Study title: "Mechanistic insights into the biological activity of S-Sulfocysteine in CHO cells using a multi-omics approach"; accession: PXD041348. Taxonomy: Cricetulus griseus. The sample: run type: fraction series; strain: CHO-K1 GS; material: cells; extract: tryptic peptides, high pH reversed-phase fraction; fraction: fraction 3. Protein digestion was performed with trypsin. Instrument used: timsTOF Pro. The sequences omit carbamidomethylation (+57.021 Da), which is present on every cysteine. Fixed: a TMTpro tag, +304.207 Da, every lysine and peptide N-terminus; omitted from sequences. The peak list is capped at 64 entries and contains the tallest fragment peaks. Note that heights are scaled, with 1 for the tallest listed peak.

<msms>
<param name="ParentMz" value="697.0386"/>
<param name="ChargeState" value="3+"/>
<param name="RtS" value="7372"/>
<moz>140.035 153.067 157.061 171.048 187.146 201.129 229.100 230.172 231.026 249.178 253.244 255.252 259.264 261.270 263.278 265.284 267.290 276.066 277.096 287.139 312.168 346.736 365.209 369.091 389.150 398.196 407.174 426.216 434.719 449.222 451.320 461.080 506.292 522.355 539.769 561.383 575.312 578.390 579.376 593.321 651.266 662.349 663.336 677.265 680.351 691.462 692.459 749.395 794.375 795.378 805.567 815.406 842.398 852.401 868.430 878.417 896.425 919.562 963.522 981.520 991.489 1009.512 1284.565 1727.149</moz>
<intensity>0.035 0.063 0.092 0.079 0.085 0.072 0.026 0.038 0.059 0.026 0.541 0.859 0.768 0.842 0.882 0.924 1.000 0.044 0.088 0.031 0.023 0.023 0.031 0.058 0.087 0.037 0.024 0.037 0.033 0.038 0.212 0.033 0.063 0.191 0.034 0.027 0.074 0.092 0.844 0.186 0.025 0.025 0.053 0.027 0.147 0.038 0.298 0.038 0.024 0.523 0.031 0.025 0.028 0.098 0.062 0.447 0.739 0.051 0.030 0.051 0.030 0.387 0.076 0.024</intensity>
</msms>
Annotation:
m/z 346.736: y4++
m/z 389.150: internal ICD
m/z 451.320: y1+
m/z 506.292: b3+
m/z 522.355: y2+
m/z 575.312: b4-H2O+
m/z 579.376: y3+
m/z 593.321: b4+
m/z 680.351: b5+
m/z 692.459: y4+
m/z 795.378: b6+
m/z 868.430: a7+
m/z 878.417: b7-H2O+
m/z 896.425: b7+
m/z 981.520: a8+
m/z 991.489: b8-H2O+
m/z 1009.512: b8+
m/z 1284.565: b10+
Match: SGGSSDTICDLLGAK - secure
Elemental formula: C75[13C]14H151N19[15N]4O31S
Theoretical neutral mass: 2088.1018 Da
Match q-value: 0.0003
Measured neutral mass: 2088.094 Da